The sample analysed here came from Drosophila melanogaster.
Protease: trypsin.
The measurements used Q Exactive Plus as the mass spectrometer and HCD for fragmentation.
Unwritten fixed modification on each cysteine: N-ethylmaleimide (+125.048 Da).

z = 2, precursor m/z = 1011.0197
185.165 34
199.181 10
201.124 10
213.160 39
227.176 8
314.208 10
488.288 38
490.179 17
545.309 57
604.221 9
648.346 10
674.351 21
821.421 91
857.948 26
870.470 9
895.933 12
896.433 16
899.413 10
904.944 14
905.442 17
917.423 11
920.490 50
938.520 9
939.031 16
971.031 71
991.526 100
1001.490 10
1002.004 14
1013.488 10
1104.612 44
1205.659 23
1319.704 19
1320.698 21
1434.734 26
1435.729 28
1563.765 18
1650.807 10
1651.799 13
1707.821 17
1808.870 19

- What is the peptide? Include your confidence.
  IVTGSEDNTIAVFEGPPFK
How sure: high, 99%

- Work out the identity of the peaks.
  991.526 y9, 821.421 y7, 545.309 y5, 920.490 y8, 1104.612 y10, 213.160 b2, 488.288 y4, 185.165 a2, 1435.729 y13 isotope, 1434.734 y13, 1205.659 y11, 674.351 y6, 1320.698 y12 isotope, 1319.704 y12, 1808.870 y17, 1563.765 y14, 1707.821 y16, 905.442 y17++ isotope, 896.433 y17-NH3++, 1002.004 precursor-H2O++, 904.944 y17++, 1651.799 y15 isotope, 895.933 y17-H2O++, 917.423 b9, 314.208 b3, 1650.807 y15, 1013.488 b10-NH3, 899.413 b9-H2O, 201.124 internal VT